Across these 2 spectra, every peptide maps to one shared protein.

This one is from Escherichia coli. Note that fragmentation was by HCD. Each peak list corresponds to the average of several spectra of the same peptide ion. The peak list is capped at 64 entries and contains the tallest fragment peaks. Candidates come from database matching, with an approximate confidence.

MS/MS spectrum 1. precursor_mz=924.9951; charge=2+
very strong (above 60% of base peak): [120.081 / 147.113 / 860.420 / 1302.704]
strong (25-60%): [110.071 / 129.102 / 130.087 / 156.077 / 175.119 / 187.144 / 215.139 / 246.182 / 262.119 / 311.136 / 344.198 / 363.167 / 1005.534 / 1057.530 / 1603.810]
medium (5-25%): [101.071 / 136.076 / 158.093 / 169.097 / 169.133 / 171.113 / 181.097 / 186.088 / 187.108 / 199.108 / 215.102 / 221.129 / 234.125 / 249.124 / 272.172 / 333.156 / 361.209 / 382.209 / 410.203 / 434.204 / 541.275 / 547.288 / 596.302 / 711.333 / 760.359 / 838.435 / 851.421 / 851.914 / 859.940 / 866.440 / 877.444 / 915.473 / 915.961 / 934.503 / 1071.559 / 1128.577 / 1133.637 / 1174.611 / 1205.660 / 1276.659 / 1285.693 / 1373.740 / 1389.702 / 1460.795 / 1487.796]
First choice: ITFNAPTVPVVNNVDVK + a sodium ion in place of a proton (+21.982 Da) (site open) 0.99
Peak identities: immonium F at 120.081; y12 at 1302.704; y1 at 147.113; y9 at 1005.534; y2 at 246.182; b2 at 215.139; a2 at 187.144; y1-H2O at 129.102; int(TFN) at 363.167; y1-NH3 at 130.087; b3-H2O at 344.198; b15 at 1603.810; int(TFNA) at 434.204; int(FNA) at 333.156; y13 at 1373.740; y14 at 1487.796; b5 at 547.288; y16-NH3(2+) at 859.940; y11 at 1205.660; y5 at 596.302

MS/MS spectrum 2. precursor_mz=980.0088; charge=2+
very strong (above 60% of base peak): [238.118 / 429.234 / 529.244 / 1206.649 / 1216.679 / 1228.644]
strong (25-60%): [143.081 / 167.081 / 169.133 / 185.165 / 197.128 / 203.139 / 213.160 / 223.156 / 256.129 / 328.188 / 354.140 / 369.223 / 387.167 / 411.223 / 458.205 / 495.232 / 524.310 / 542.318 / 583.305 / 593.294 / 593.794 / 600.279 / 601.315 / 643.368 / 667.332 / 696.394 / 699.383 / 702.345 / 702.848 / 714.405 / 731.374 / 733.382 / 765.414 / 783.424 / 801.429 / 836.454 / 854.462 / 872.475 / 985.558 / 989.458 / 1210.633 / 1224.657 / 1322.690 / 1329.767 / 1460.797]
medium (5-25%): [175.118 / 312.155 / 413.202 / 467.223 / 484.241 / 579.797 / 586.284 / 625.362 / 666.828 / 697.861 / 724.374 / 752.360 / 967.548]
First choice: IVDTLTASALNEPSAMAAAL 0.99
Peak identities: b12 at 1228.644; int(PSAMAA) at 529.244; int(PSA-H2O) at 238.118; b4 at 429.234; y8 at 731.374; b5 at 542.318; b9-H2O at 854.462; b7-H2O at 696.394; int(PSAMA) at 458.205; b7 at 714.405; y2 at 203.139; b4-H2O at 411.223; b2 at 213.160; b6 at 643.368; int(PSA) at 256.129; b3 at 328.188; int(PSAM) at 387.167; b8-H2O at 783.424; b9 at 872.475; a2 at 185.165; b5-H2O at 524.310; b10 at 985.558; b8 at 801.429; b12-H2O at 1210.633; b6-H2O at 625.362; b10-H2O at 967.548

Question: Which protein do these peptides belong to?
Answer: Malonyl CoA-acyl carrier protein transacylase (fabD, P0AAI9).

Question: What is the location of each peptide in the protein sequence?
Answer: ITFNAPTVPVVNNVDVK (219-235), IVDTLTASALNEPSAMAAAL (288-307).

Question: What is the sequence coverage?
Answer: Coverage: 37 of 309 residues, 12%.